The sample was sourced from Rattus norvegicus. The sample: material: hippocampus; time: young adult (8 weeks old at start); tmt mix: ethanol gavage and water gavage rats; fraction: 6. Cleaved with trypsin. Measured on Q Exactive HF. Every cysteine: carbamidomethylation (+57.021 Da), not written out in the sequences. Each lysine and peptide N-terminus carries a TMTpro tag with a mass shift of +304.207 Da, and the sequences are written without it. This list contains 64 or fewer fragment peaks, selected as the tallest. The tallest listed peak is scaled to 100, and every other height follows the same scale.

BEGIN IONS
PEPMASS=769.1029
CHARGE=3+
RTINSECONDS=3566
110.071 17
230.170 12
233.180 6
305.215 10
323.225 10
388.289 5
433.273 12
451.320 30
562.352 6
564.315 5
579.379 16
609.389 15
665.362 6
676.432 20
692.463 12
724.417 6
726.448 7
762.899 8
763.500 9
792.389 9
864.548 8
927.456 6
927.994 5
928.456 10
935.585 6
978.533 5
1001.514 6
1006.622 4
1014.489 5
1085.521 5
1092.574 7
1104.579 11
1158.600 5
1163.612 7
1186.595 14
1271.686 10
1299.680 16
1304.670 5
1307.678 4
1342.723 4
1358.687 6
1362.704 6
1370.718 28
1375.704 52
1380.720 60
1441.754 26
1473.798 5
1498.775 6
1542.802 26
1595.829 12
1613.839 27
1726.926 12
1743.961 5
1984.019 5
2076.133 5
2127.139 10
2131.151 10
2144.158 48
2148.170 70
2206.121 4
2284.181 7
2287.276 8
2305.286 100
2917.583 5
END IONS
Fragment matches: cleaved tag = 305.215 | y1 = 451.320 | y2-NH3 = 562.352 | y2 = 579.379 | y3 = 692.463 | b12-H2O++ = 762.899 | y4 = 763.500 | y5 = 864.548 | b15++ = 927.994 | y6 = 935.585 | b6 = 1001.514 | y7 = 1006.622 | a8 = 1158.600 | b8 = 1186.595 | a9 = 1271.686 | b9 = 1299.680 | a10 = 1342.723 | b10 = 1370.718 | b11 = 1441.754 | b12 = 1542.802 | b13-H2O = 1595.829 | b13 = 1613.839 | b14 = 1726.926 | p = 2305.286
First choice: CRPGPEGQLAATALQK (near certain)
Monoisotopic mass: 2304.2869 Da; Precursor mass error: -0.0 ppm; Share of listed intensity explained: 44%; Bonds covered: 9 of 15; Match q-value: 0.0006; Protein match: Rho guanine nucleotide exchange factor 1 (Arhgef1, Q9Z1I6); Species: Rattus norvegicus; Observed mass: 2304.287 Da; Cleavage: one end was not made by the enzyme; Residues whose order the peaks leave open: C1-E6, G7-Q8